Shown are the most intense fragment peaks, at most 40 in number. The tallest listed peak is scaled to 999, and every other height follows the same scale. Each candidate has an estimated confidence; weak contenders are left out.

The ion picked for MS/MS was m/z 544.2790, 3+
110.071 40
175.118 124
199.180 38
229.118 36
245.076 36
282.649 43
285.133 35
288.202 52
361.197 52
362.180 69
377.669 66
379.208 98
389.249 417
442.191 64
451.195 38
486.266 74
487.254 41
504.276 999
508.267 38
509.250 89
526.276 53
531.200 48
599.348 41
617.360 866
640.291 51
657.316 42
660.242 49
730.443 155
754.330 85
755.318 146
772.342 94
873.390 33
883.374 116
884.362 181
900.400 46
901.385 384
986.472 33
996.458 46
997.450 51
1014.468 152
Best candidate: QLHFMDQ(+0.98)LLDTIR (99%)
PTMs: deamidation on Q7; Formula: C72H115N19O22S; Calculated monoisotopic mass: 1629.8185 Da; Precursor error: -2.0 ppm; Protein's organism: Homo sapiens
Peak labels: 110.071: imm. H, 175.118: y1, 229.118: internal LD, 245.076: internal DQ(+0.98), 285.133: internal HF, 288.202: y2, 361.197: b3-18, 362.180: b3-17, 377.669: b6-18^2, 379.208: b3, 389.249: y3, 442.191: b7-18^2, 451.195: b7^2, 486.266: y4-18, 487.254: y4-17, 504.276: y4, 508.267: b4-18, 509.250: b4-17, 526.276: b4, 531.200: internal HFMD, 599.348: y5-18, 617.360: y5, 640.291: b5-17, 657.316: b5, 730.443: y6, 754.330: b6-18, 755.318: b6-17, 772.342: b6, 873.390: a7, 883.374: b7-18, 884.362: b7-17, 901.385: b7, 986.472: a8, 996.458: b8-18, 997.450: b8-17, 1014.468: b8

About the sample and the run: Sampled organism(s): Homo sapiens. Protease used: trypsin. Fragmentation technique: HCD.